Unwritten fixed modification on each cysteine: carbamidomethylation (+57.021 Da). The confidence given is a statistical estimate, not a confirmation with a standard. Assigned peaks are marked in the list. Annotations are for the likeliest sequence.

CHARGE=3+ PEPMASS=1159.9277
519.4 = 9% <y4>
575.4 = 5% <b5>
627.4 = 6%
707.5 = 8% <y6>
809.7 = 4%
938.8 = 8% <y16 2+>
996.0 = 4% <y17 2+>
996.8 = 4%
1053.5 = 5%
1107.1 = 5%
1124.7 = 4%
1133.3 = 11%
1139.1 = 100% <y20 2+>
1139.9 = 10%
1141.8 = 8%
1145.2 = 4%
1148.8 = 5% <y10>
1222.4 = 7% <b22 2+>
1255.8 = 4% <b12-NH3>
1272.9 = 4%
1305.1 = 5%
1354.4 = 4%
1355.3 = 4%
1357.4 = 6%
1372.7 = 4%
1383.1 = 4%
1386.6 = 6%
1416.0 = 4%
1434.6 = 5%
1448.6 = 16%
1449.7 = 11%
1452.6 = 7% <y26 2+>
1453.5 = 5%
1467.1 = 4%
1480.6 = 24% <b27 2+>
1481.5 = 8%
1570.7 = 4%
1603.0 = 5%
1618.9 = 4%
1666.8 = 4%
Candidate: VRGM[+15.9949]DIVIVTTANTDEEARELLTQVGMPFQK, 90%
Calculated monoisotopic mass: 3476.7643 Da
Mass error: -0.9 ppm
Matched intensity: 52%
Organism: Bacillus subtilis
Order not shown by the fragments: V1-D5, I6-T11, A12-T14, E16-L21, T23-V25, G26-M27, P28-K31

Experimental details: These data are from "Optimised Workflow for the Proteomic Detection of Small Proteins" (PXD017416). The sample material stems from Bacillus subtilis subsp. subtilis str. 168. Conditions of this sample: strain: 168 trp+; material: cells (intracellular proteins); extract: Lys-C digest; method: LTQ Orbitrap Elite, CID. Fragmentation was done with CID. Low-resolution MS/MS; allow 0.5 m/z on fragment masses.